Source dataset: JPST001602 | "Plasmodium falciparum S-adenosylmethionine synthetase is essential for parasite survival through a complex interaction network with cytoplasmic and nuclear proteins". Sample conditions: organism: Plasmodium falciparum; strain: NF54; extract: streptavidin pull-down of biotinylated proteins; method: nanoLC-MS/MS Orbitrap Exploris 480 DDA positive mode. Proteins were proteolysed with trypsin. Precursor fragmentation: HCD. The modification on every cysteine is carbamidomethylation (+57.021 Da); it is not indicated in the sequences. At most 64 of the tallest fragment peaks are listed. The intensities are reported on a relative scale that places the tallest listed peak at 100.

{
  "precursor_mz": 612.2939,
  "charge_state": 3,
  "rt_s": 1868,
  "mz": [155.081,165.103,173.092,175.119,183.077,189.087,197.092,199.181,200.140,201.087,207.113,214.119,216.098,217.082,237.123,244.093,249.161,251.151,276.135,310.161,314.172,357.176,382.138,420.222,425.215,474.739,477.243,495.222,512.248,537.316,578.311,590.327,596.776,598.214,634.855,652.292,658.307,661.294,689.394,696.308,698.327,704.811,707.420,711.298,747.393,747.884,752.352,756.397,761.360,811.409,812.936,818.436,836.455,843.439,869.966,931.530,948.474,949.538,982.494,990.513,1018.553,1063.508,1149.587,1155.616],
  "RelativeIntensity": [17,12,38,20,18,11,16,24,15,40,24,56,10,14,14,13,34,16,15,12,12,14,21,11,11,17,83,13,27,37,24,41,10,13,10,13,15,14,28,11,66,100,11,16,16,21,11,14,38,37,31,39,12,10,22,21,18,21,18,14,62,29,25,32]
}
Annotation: 173.09 [a2], 175.12 [y1], 183.08 [b2-H2O], 201.09 [b2], 314.17 [b3], 382.14 [internal-EDH], 425.22 [y3], 474.74 [y7 2+], 495.22 [y4-NH3], 512.25 [y4], 596.78 [y9 2+], 652.29 [y10-H2O 2+], 661.29 [y10 2+], 698.33 [y5], 704.81 [y11 2+], 752.35 [y12-H2O 2+], 761.36 [y12 2+], 811.41 [y6], 948.47 [y7], 1063.51 [y8]
Best candidate: EALLSEEDHLWSSYR
Confidence: 99%
Alternative assignments: -
Modifications: none
Chemical formula: C81H119N21O28
Calculated mass: 1833.8533 Da
Precursor error: +3.6 ppm
Order taken from the database: E1-A2, S13-Y14